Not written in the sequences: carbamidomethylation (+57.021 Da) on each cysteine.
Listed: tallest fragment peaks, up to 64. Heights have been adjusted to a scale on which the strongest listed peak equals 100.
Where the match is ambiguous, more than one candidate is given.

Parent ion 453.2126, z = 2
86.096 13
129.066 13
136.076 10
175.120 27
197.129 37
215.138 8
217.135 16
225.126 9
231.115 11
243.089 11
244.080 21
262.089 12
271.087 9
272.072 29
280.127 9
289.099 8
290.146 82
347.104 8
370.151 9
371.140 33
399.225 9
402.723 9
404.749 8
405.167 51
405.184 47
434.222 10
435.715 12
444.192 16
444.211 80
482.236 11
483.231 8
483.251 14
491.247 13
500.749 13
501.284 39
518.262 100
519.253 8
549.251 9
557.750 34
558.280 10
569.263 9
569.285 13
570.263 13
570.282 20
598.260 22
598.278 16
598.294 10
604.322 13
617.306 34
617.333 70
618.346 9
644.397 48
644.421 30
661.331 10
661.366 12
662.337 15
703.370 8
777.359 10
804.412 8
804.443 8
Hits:
#1 QCVIDDR 0.99
Modifications: only the fixed ones; Error: +3.7 ppm; Cleavages seen: 6 of 6; Protein: Ras-related protein R-Ras2 (RRAS2, P62070); Protein positions: 54-60; Taxon: Homo sapiens; Measured neutral mass: 904.411 Da; Stretches of unproven order: none
Peaks accounted for:
86.096	immonium L/I
175.120	y1
271.087	b2-H2O
272.072	b2-NH3
289.099	b2
290.146	y2
370.151	b3-H2O
371.140	b3-NH3
405.167	y3
444.211	parent-H2O++
483.231	b4-H2O
518.262	y4
598.260	b5-H2O
617.333	y5
777.359	y6

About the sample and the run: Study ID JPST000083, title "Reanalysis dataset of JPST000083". This sample is of Homo sapiens origin. The sample: strain: 414C2 induced pluripotent stem cell line; material: cells. The peptides come from proteins digested with trypsin. These spectra were measured on TripleTOF 5600.